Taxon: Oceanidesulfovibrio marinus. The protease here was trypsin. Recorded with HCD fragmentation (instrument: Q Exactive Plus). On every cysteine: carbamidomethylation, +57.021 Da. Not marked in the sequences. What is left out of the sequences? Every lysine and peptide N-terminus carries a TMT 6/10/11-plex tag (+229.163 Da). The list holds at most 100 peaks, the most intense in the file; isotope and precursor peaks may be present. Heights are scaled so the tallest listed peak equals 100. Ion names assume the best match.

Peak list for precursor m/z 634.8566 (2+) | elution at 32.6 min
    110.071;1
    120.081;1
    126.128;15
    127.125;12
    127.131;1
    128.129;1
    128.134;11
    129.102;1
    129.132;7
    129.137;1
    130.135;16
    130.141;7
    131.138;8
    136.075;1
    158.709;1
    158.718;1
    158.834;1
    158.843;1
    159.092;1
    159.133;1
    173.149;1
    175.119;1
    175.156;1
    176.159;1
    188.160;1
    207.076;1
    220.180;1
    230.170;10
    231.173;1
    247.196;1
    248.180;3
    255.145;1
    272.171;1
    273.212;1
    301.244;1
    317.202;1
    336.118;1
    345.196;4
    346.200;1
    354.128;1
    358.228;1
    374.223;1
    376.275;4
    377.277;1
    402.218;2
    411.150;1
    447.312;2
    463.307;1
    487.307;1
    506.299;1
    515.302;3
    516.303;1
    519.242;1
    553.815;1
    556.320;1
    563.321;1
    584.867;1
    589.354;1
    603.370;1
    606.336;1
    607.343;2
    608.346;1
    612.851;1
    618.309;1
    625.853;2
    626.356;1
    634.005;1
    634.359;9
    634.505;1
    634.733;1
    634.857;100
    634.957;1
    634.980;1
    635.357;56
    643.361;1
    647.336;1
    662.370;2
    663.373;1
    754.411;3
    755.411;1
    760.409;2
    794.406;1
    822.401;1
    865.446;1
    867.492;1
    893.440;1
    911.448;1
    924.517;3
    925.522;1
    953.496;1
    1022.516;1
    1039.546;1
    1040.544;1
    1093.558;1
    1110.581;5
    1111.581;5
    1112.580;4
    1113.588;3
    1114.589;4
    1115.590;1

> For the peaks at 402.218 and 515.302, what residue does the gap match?
A residue mass of 113.084, that of leucine or isoleucine (L/I), matches the observed gap of 113.084.

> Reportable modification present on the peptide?
No modification to report.

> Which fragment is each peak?
376.275 y1 +K, 447.312 y2 +A, 607.343 y3 +C, 754.411 y4 +F, 867.492 y5 +L, 924.517 y6 +G, 345.196 b1 +D, 402.218 b2 +G, 515.302 b3 +L, 662.370 b4 +F, 822.401 b5 +C, 893.440 b6 +A, 317.202 a1, 374.223 a2, 487.307 a3, 794.406 a5, 865.446 a6, 625.853 parent-H2O++, 634.857 parent++, 120.081 immonium F, 230.170 tag ion, 126.128 reporter ion, 127.125 reporter ion, 127.131 reporter ion, 128.129 reporter ion, 128.134 reporter ion, 129.132 reporter ion, 129.137 reporter ion, 130.135 reporter ion, 130.141 reporter ion, 131.138 reporter ion, 231.173 tag ion 13C, 346.200 b1 13C, 377.277 y1 13C, 516.303 b3 13C, 608.346 y3 13C, 626.356 parent-H2O++ 13C, 635.357 parent++ 13C, 663.373 b4 13C, 755.411 y4 13C, 925.522 y6 13C

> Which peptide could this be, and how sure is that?
  DGLFCAK, 99%

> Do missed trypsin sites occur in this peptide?
There are none.